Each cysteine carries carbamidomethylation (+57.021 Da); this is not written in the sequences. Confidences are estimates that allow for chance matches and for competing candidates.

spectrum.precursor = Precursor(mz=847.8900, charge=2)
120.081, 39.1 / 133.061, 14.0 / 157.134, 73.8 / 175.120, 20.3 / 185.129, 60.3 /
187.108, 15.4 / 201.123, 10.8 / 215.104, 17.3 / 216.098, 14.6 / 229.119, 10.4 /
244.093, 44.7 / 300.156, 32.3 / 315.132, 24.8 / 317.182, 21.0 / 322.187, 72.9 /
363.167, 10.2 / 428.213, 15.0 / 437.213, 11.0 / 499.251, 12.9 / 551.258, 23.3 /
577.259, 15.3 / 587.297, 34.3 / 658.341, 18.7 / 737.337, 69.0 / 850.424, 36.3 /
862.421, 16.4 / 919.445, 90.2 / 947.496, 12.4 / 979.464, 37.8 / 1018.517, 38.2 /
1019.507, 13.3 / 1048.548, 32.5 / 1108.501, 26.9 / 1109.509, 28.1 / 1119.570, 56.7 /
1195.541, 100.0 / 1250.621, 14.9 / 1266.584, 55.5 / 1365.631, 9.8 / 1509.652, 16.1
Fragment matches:
mz,ion
120.081,immonium F
157.134,a2
175.120,y1
185.129,b2
201.123,int LD-CO
216.098,int DQ-CO
229.119,int LD
244.093,int DQ
300.156,b3
315.132,int DQA
322.187,y2
428.213,b4
437.213,y3
499.251,b5
551.258,y4
737.337,y5
850.424,y6
979.464,y7
1108.501,y8
1109.509,y8+i
1195.541,y9
1266.584,y10
1509.652,y12
Proposed peptides: {"ALDQASEEIWNDFR selected as M+1": 0.90}
Molecular formula: C74H108N20O26
Theoretical neutral mass: 1692.7744 Da
Intensity explained: 66%
Protein match: Methionine aminopeptidase 2 (METAP2, P50579)
Residues: 157-170
Taxon: Homo sapiens

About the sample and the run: Species sampled: Homo sapiens. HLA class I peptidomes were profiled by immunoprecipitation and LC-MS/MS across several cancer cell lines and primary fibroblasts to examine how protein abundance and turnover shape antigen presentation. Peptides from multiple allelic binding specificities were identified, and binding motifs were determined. Experimental condition: material: cells; extract: HLA class I bound peptides (immunoprecipitation); fraction: SCX fraction 1. Precursors were fragmented using HCD.